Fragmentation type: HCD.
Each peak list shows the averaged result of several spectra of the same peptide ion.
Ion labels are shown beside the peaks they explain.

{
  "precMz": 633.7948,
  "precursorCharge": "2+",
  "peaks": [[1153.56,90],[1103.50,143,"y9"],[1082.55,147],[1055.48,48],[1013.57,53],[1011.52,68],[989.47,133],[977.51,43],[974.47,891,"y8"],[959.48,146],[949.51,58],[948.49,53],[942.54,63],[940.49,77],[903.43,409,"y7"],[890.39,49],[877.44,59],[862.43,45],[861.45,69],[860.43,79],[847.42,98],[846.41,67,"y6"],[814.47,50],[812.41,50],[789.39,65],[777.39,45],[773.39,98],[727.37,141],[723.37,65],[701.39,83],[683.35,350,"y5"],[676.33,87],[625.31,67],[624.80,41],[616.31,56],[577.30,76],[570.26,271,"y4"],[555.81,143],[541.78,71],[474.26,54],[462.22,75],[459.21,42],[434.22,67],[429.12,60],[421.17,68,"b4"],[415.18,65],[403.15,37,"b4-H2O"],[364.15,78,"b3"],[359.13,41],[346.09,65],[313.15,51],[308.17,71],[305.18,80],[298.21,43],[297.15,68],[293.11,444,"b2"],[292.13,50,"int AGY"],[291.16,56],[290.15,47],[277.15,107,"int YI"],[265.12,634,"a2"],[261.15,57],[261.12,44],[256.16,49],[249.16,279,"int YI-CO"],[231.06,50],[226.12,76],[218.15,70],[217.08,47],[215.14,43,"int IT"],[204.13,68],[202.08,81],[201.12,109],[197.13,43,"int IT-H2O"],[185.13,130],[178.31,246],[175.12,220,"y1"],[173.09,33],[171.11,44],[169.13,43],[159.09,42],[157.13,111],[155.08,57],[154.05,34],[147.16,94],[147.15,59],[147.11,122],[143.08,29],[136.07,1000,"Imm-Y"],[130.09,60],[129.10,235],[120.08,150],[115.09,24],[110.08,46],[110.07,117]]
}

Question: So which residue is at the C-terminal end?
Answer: Arginine, written R.

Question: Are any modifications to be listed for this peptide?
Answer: No, none to report.

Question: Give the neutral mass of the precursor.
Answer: The value is 1265.575 Da, the product of (m/z − 1.00728) and 2.

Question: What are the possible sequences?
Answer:
* YEAGYITYMR (0.99)

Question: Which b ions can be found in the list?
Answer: b2, b3 and b4.

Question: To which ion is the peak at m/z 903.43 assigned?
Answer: The peak at m/z 903.43 is the ion y7, which here means the last 7 residues (GYITYMR), charge 1+.

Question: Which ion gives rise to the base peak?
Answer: At m/z 136.07 the ion is Imm-Y, which denotes the immonium ion of tyrosine.

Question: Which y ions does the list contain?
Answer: y1, y4, y5, y6, y7, y8 and y9.